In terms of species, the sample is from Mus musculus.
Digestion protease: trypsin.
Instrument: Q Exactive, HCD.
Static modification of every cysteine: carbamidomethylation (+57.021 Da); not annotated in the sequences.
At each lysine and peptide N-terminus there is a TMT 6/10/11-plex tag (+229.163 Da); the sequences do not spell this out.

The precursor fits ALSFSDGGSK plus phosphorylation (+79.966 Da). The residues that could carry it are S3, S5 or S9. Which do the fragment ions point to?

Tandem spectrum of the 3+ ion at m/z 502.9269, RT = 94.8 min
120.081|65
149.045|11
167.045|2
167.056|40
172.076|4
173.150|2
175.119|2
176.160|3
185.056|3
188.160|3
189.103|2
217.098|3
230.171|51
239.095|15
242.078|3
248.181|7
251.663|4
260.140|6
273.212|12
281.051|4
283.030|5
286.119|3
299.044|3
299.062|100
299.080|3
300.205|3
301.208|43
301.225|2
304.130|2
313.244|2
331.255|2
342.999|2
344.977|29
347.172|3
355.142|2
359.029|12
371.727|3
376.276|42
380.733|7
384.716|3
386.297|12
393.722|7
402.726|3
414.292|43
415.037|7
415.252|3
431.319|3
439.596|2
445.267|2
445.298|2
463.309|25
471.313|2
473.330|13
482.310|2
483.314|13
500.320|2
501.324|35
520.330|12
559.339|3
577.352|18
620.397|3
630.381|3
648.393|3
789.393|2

It is S5, and not S3, that fits b_3 at 501.324 and b_4 at 648.393. The fragment evidence, y_2 at 463.309, y_3 at 520.330 and y_4 at 577.352, agrees with S5 but not with S9. With the modification at S5, the peptide reads ALSFS(+79.97)DGGSK.

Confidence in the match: 99%
Peak assignments:
mz,ion
376.276,y_1
463.309,y_2
520.330,y_3
577.352,y_4
301.208,b_1
414.292,b_2
501.324,b_3
648.393,b_4
445.298,y_2-H2O
251.663,y_3-H2O²⁺
559.339,y_4-H2O
483.314,b_3-H2O
630.381,b_4-H2O
273.212,a_1
386.297,a_2
473.330,a_3
620.397,a_4
283.030,internal-S(+79.97)D
120.081,immonium F
230.171,intact tag